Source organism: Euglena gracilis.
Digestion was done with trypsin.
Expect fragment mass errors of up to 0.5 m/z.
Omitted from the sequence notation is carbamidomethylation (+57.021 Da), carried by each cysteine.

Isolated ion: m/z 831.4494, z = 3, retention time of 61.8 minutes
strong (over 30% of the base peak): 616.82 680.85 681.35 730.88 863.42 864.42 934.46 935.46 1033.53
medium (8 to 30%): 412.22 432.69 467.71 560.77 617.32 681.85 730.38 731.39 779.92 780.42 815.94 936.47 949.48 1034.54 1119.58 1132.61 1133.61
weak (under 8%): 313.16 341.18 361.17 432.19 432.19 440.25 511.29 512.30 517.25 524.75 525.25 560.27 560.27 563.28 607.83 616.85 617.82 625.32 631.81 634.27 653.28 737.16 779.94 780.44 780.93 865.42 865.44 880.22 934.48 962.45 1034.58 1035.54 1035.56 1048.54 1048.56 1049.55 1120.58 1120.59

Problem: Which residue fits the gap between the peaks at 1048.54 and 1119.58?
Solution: The spacing comes out at 71.04. That corresponds to alanine (A), residue mass 71.04.

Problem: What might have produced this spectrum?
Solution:
- VDFNRFAVVALQVVAPLEYWR (confidence 0.99)

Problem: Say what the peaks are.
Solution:
- y6, 863.42
- y8, 1033.53
- b12(2+), 680.85
- b13(2+), 730.88
- y7, 934.46
- b11(2+), 616.82
- y6 13C, 864.42
- b10(2+), 560.77
- b8, 949.48
- b14(2+), 779.92
- y8 13C, 1034.54
- y9, 1132.61
- y9 13C, 1133.61
- b10, 1119.58
- y7(2+), 467.71
- y6(2+), 432.69
- b15(2+), 815.94
- b9, 1048.54
- b9(2+), 524.75
- y8(2+), 517.25
- b10 13C, 1120.58
- y4, 653.28
- y2, 361.17

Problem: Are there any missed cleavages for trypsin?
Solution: 1 (after R5).

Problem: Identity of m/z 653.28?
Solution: For m/z 653.28, the assignment is y4: the last 4 residues (EYWR), charge 1+.

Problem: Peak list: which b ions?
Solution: b8, b9, b10, b11, b12, b13, b14 and b15.